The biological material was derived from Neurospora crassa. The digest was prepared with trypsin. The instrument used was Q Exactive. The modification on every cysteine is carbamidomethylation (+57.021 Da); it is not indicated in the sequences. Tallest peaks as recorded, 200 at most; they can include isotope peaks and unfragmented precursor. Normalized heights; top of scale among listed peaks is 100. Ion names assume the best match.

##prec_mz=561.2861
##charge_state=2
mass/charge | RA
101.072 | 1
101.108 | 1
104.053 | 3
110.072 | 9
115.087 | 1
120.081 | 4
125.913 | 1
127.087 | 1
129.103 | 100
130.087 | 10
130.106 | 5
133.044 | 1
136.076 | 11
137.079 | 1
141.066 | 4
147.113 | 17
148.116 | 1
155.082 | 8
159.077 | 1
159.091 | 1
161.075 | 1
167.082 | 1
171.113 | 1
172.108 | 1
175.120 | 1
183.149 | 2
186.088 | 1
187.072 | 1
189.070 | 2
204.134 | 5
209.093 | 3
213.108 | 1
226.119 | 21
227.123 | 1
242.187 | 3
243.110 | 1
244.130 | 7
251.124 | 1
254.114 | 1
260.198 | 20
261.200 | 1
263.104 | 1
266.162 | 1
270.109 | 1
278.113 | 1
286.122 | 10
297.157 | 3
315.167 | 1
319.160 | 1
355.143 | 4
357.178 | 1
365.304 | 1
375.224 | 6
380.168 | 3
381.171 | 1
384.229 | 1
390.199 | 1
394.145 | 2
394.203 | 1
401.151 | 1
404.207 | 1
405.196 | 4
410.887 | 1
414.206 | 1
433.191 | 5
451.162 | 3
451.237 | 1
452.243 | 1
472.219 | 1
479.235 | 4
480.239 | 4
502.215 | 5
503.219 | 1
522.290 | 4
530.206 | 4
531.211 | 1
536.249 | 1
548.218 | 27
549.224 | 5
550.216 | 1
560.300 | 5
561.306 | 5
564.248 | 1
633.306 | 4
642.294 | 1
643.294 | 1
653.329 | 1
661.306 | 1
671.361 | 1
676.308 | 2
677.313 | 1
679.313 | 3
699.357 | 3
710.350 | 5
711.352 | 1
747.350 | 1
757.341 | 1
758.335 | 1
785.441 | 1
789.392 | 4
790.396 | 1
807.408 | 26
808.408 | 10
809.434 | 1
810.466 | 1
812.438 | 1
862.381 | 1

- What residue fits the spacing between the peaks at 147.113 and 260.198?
  For a gap of 113.085, the match is leucine or isoleucine (L/I), with residue mass 113.084.

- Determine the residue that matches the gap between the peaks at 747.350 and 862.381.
  The gap equals 115.031 and corresponds to aspartate (D), which has a residue mass of 115.027.

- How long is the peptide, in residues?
  It has 10 residues.

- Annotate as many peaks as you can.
  y1 +K (147.113); y2 +L (260.198); y3 +D (375.224); y4 +F (522.290); y5 +M (653.329); y6 +G (710.350); y7 +P (807.408); y7²⁺ (404.207); b2 +AD (187.072); b3 +K (315.167); b7 (747.350); b8 +D (862.381); y1-H2O (129.103); y1-NH3 (130.087); y2-H2O (242.187); y7-H2O (789.392); b3-H2O (297.157); b4-H2O (394.203); b5-H2O (451.237); b5-H2O²⁺ (226.119); b9-H2O²⁺ (479.235); a2 (159.077); internal PGM (286.122); internal MFD (394.145); internal PGMF (433.191); internal GMFD (451.162); internal PGMFD (548.218); internal PGMFDL (661.306); immonium K (101.108); immonium M (104.053); immonium F (120.081); y1-H2O 13C (130.106); y1 13C (148.116); y2 13C (261.200); internal PGMFD 13C (549.224); y6 13C (711.352); y7-H2O 13C (790.396); y7 13C (808.408)

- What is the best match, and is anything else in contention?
  1) ADKPGMFDLK (prob. 99%)

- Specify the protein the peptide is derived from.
  ACB domain-containing protein (NCU06346, Q7S9W0), residues 42 to 51.

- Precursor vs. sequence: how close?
  Calculation gives m/z 561.2866, hence an error of -0.9 ppm.